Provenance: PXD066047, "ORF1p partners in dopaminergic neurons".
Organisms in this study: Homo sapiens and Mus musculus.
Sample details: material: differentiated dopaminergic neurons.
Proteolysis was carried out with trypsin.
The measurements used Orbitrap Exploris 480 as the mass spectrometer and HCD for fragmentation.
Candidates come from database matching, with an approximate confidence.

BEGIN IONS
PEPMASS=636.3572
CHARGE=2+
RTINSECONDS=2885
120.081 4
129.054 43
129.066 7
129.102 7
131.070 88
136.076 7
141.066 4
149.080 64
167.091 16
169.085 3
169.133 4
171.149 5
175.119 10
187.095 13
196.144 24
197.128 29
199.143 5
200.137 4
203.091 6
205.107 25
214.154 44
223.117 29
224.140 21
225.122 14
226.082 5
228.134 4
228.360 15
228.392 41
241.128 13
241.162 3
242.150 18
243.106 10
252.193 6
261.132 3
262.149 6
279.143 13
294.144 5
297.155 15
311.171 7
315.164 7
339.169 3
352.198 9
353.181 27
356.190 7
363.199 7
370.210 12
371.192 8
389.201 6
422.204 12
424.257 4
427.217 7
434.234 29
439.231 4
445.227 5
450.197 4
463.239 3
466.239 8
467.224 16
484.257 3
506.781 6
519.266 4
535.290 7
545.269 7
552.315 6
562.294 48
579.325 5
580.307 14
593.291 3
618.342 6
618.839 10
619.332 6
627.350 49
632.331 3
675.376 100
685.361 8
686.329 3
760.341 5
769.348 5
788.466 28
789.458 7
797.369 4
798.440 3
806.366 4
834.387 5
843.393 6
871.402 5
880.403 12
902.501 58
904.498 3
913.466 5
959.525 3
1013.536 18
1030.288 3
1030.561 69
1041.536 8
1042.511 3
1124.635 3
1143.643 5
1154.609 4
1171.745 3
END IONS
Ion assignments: y1 (175.119), y2 (262.149), y3 (363.199), y4 (434.234), y5 (562.294), y6 (675.376), y7 (788.466), y8 (902.501), y9 (1030.561), y10 (1143.643), b2 (242.150), b3 (370.210), b4 (484.257), y5-NH3 (545.269), y9-NH3 (1013.536), y9-H2O^2+ (506.781), b2-H2O (224.140), b2-NH3 (225.122), b3-H2O (352.198), b3-NH3 (353.181), b4-H2O (466.239), b4-NH3 (467.224), b5-H2O (579.325), b5-NH3 (580.307), a2 (214.154), prec-H2O^2+ (627.350), int(NI-CO) (200.137), int(NI) (228.134), int(LQN) (356.190)
Putative IDs:
1. QLQNIIQATSR	99%
Modified residues: none | Share of listed intensity explained: 47% | Bond coverage: 10 of 10 | Observed mass: 1270.700 Da | Order taken from the database: none